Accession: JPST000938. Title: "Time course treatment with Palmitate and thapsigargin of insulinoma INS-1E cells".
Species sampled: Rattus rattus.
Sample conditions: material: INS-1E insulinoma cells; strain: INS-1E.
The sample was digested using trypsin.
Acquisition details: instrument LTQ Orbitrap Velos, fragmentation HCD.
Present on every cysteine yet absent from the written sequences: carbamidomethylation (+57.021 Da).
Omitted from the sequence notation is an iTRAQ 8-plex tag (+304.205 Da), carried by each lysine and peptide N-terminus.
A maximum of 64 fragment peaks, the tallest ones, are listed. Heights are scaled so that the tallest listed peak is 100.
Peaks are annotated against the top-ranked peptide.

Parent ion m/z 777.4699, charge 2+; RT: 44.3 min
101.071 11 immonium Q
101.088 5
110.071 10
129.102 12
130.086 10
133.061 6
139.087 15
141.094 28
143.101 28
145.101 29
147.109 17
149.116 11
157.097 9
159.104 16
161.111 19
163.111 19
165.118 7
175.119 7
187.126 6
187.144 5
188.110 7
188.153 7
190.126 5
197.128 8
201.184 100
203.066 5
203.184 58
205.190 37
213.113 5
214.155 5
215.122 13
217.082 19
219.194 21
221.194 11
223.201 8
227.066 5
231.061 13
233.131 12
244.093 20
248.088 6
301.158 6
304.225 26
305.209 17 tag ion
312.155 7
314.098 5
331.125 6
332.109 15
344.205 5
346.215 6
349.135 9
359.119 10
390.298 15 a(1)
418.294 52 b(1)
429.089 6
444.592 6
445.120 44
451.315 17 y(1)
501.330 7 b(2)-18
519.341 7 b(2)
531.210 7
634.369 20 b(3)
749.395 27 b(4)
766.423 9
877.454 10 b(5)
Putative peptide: LTDDQLIK
Match confidence: 99%
Modifications: only the fixed ones
Error: -2.1 ppm
Order not shown by the fragments: none